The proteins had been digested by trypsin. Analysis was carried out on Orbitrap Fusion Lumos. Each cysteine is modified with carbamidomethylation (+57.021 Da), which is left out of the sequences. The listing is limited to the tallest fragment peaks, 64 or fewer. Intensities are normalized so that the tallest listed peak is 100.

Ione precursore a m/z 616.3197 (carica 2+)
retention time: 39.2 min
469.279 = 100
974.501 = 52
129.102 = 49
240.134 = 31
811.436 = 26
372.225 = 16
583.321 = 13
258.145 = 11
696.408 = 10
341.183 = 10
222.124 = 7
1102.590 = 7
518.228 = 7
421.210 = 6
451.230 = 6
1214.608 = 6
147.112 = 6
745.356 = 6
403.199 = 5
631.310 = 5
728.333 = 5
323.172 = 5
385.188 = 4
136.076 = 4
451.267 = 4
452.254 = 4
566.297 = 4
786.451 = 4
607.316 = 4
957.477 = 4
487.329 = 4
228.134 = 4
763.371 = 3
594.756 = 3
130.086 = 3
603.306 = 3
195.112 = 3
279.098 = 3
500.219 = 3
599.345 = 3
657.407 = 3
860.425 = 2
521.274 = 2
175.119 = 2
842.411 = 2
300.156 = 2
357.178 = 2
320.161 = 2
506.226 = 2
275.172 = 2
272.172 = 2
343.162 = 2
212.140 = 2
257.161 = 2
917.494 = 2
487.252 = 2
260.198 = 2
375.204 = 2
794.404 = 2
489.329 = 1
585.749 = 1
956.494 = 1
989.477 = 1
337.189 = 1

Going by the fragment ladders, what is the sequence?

Precursor m/z 616.3197 at 2+ works out to 1230.625 Da neutral mass.

y series, read from the C-terminus, beginning at water plus a proton (19.018):
y1 147.112: +128.094 = K
y2 275.172: +128.060 = Q
y3 372.225: +97.053 = P
y4 469.279: +97.054 = P
y5 583.321: +114.042 = N
y6 696.408: +113.087 = L/I
y7 811.436: +115.028 = D
y8 974.501: +163.065 = Y
y9 1102.590: +128.089 = K
Gap between the last y ion and the whole peptide (MH+): 129.04 = E

With a proton (1.007) as the starting point, the b ladder from the N-terminus reads:
b2 258.145: +257.138 = a gap (could be E + K, or R + T, in either order)
b3 421.210: +163.065 = Y
b? 763.371: +342.161 = a gap (could be R + W, in either order)
b? 860.425: +97.054 = P
b? 957.477: +97.052 = P
From the final b ion to the whole peptide (MH+ minus water): 256.14 = a gap (could be K + Q, in either order)

So the match is EKYDLNPPQK, and its mass works out to 1230.624 Da. Note that the steps do not separate L from I.

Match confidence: very strong
Peaks accounted for:
ion	m/z
y4	469.279
y8	974.501
y1-H2O	129.102
b2-H2O	240.134
y7	811.436
y3	372.225
y5	583.321
b2	258.145
y6	696.408
y9	1102.590
b4-H2O	518.228
b3	421.210
y1	147.112
b6-H2O	745.356
b3-H2O	403.199
b5-H2O	631.310
int(PPQ)	323.172
immonium Y	136.076
y4-H2O	451.267
y4-NH3	452.254
y5-NH3	566.297
prec-H2O++	607.316
b8	957.477
int(LN)	228.134
b6	763.371
y1-NH3	130.086
int(PP)	195.112
int(YD)	279.098
b7	860.425
b7-H2O	842.411
int(YDLN)	506.226
y2	275.172
int(DLN)	343.162
y2-H2O	257.161
y7-NH3	794.404
y8-H2O	956.494